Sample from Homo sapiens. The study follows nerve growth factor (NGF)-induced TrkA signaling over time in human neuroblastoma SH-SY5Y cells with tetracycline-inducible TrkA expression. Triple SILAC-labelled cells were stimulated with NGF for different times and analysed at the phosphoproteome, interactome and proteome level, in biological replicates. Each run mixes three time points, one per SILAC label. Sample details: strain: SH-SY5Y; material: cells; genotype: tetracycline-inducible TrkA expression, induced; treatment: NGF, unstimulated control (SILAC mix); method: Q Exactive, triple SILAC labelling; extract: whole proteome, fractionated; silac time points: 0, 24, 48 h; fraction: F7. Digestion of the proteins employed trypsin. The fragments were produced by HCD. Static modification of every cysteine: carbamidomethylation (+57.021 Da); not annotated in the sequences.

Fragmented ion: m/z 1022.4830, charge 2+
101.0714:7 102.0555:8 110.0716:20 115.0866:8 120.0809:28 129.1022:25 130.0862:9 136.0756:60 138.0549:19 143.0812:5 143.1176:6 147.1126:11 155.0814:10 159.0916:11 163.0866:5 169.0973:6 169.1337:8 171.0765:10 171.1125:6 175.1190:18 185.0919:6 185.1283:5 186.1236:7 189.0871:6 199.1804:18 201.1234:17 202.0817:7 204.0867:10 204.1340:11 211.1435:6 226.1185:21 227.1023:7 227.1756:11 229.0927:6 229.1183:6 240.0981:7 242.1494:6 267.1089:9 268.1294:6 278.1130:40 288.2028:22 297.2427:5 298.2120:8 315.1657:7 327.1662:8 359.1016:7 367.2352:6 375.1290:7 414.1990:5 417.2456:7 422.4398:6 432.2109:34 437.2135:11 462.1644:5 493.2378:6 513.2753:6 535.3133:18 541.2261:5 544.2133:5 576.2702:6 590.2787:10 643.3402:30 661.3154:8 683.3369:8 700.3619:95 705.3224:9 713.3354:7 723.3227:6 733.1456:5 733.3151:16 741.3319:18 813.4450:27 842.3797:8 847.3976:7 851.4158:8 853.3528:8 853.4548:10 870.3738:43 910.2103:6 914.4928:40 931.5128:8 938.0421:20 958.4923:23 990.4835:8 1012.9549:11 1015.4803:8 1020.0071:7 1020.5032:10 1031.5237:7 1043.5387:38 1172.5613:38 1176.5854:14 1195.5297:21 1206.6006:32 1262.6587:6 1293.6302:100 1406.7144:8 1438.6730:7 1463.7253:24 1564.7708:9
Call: YNN[+0.9840]STGISYETLGPEELR
Posterior probability: 55%
Other contenders: YNNSTGISYETLGPEELR selected as M+1 (40%)
The extra dalton could be deamidation or an isotope peak.
From protein: Ataxin-7-like protein 3 (ATXN7L3, Q14CW9)
Residues: 185-202
Protein's organism: Homo sapiens
Observed mass: 2042.951 Da
Ion assignments, taking the likeliest candidate: y11 1293.6302; y6 700.3619; imm Y 136.0756; b2 278.1130; y8 914.4928; y9 1043.5387; y10 1206.6006; y5 643.3402; y7 813.4450; y13 1463.7253; y2 288.2028; y1 175.1190; internal IS 201.1234; b7-H2O 733.3151; internal GP 155.0814; internal ST-H2O 171.0765; y14 1564.7708; y6-NH3 683.3369; y12 1406.7144; imm E 102.0555; internal PE 227.1023; y3 417.2456; b3-H2O 375.1290; internal GI-CO 143.1176; internal ST 189.0871; internal GI 171.1125; b4-H2O 462.1644